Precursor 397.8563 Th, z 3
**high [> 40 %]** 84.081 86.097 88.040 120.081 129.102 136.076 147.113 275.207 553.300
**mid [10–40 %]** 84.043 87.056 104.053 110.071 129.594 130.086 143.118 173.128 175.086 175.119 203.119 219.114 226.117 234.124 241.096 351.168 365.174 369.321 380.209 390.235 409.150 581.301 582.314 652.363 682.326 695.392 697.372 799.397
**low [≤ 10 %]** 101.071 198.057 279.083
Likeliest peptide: NFMM(+15.99)VYDKK - 65%; else NFM(+15.99)MVYDKK - 35%
The site of the modification is ambiguous.
Protein match: Protein PBDC1 homolog (SMACR_08614, A0A8S8ZHK7)
Residues: 91-99
Species: Sordaria macrospora
Assignments (first sequence):
ion	m/z
imm K-NH3	84.081
a1	87.056
imm D	88.040
imm M	104.053
imm F	120.081
y1-H2O	129.102
y2-NH3++	129.594
y1-NH3	130.086
imm Y	136.076
y1	147.113
a2	234.124
y2	275.207
internal MM(+15.99)	279.083
y3	390.235
y4	553.300
y5	652.363
y6	799.397

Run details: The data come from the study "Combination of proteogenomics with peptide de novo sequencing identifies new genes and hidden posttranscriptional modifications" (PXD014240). Source species: Sordaria macrospora. Sample details: strain: R19027 (wild type); genotype: wild type; genome: PRJNA391581; material: mycelium; time: 7 days; medium: BMM liquid medium; method: trypsin digestion, pH 8. Digestion was done with trypsin.